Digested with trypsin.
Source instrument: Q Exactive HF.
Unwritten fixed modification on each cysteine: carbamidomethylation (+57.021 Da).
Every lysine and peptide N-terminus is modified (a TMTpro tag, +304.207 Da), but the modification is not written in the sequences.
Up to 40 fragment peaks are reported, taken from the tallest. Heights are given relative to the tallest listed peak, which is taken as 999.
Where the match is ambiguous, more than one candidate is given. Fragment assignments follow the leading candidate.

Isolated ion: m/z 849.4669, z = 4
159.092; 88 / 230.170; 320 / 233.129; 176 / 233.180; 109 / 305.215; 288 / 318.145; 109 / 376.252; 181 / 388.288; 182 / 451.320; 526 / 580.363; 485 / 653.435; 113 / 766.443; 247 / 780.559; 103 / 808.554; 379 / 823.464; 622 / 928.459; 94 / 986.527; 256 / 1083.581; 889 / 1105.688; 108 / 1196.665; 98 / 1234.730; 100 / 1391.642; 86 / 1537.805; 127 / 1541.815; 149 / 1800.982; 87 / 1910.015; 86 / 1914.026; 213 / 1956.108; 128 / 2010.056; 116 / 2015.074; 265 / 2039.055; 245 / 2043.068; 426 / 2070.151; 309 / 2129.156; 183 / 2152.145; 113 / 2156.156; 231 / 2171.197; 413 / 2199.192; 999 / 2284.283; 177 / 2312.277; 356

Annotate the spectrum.
451.320 y1 +K, 580.363 y2 +E, 766.443 y3 +W, 823.464 y4 +G, 986.527 y5 +Y, 1083.581 y6 +P, 1196.665 y7 +L, 376.252 b1 +A, 808.554 b2 +K, 1105.688 b5 +PAE, 1234.730 b6 +E, 1956.108 b9 +CKE, 2070.151 b10 +N, 2199.192 b11 +E, 2312.277 b12 +L, 780.559 a2, 2171.197 a11, 2284.283 a12, 318.145 int. PYG, 159.092 immonium W, 305.215 whole tag

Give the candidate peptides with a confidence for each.
1. AKPAEECKENELPYGWEK - 99%

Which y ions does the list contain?
y1, y2, y3, y4, y5, y6 and y7.